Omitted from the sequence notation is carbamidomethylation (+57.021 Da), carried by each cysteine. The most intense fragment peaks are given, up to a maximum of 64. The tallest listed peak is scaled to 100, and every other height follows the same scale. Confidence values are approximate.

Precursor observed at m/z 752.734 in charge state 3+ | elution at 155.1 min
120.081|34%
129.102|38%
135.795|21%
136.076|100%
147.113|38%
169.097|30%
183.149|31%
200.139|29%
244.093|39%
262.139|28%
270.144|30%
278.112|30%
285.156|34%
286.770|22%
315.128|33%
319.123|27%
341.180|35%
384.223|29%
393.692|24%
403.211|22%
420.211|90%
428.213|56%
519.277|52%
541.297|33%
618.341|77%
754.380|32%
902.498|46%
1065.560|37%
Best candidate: PATALGADGPLNLYNAVVVASDK (almost certain, 99%)
Modifications: none; Explained intensity: 70%; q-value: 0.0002; Source protein: asparaginase (ansB, B4EVA1); Residues: 137-159; Observed mass: 2255.180 Da; Residues whose order the peaks leave open: P1-A2, L5-G9, P10-L13, N15-V17, A20-S21
Peak assignments: y_1-18 = 129.102, imm. Y = 136.076, y_1 = 147.113, b_2 = 169.097, internal GAD = 244.093, y_2 = 262.139, b_3 = 270.144, internal YN = 278.112, internal NAV = 285.156, b_4 = 341.180, internal NAVV = 384.223, y_4 = 420.211, y_5 = 519.277, y_6 = 618.341, b_9 = 754.380, y_9 = 902.498, y_10 = 1065.560

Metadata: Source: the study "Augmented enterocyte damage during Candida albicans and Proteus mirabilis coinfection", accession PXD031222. The study's record names Candida albicans and Proteus mirabilis HI4320. Recorded for this sample: strain: HI4320; medium: KBM cell culture medium; treatment: none (unconditioned medium); time: 5 h. Protein cleavage by trypsin. Recorded on Q Exactive HF.